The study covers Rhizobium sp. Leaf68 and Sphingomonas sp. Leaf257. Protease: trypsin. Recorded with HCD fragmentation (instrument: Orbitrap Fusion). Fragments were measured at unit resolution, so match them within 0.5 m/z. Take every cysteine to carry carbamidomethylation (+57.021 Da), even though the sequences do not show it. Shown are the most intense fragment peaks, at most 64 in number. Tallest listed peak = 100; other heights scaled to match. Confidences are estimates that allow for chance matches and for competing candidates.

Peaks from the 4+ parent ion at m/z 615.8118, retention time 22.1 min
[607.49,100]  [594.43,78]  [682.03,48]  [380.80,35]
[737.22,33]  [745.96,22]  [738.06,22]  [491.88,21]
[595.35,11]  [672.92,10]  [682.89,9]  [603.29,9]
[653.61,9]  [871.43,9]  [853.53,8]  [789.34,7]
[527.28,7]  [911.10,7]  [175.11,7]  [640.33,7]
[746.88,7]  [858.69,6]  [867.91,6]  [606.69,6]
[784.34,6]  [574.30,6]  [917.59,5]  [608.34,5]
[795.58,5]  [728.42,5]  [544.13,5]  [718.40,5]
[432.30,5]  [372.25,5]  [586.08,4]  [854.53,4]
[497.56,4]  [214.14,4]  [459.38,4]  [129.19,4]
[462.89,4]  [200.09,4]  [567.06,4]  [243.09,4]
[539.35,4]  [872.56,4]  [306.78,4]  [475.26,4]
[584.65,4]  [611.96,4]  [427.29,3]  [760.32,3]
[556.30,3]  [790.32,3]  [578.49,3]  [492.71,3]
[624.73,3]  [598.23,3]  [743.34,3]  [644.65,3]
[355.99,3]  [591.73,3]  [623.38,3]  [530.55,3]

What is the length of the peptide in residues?
Peptide length = 24 residues.

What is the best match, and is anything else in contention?
KNVQGISGSVQGGTTEKADGAHYR
Estimated probability: 99%

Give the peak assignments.
175.11 = y1+, 243.09 = b2+, 475.26 = y3+, 491.88 = y14-H2O+++ or y14-NH3+++, 527.28 = b5+, 603.29 = y5+, 623.38 = b6-NH3+, 640.33 = b6+, 653.61 = y12++, 672.92 = y13-H2O++, 682.03 = y13++, 718.40 = y6+, 745.96 = y14++, 784.34 = b8+, 789.34 = y7+, 790.32 = y7+ isotope, 871.43 = b9+, 872.56 = b9+ isotope, 911.10 = y18++

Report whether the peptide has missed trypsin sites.
After K1 and K17; 2 in total.